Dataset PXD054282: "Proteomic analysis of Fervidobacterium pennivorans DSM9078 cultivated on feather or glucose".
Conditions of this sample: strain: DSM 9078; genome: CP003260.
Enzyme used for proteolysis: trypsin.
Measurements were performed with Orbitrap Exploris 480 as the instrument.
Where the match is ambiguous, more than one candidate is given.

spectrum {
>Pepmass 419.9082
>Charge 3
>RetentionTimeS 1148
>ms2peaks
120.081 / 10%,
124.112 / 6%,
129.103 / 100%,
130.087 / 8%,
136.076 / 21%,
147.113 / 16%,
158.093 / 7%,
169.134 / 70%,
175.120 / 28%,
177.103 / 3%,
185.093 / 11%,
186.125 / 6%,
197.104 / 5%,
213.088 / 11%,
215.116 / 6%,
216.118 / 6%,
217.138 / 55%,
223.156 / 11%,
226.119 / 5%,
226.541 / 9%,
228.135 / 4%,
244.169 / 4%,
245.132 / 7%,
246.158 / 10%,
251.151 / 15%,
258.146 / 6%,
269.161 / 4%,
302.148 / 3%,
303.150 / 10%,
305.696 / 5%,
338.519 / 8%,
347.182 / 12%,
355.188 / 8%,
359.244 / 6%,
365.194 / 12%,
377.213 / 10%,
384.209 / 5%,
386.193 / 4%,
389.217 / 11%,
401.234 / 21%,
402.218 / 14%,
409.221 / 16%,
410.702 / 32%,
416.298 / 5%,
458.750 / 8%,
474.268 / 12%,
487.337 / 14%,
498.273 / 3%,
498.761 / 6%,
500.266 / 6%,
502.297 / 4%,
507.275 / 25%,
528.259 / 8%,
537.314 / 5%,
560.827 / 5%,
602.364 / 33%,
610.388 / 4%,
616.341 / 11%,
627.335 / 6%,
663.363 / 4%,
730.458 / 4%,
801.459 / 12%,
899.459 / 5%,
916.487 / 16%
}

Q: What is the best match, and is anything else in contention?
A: HLNYKDALRK
Estimated confidence: 99%

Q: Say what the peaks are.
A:
129.103 y1-H2O
602.364 y5
136.076 imm Y
147.113 y1
251.151 b2
487.337 y4
347.182 b3-H2O
365.194 b3
223.156 a2
130.087 y1-NH3
528.259 b4
500.266 a4
560.827 y9(2+)
416.298 y3
386.193 b6(2+)
730.458 y6
244.169 y4(2+)
Likely also present: IMPDGKNINQK, charge 3, m/z 419.89; its peaks: b2 245.132, y3 389.217, y4 502.297, y5 616.341, y7 801.459, y8 916.487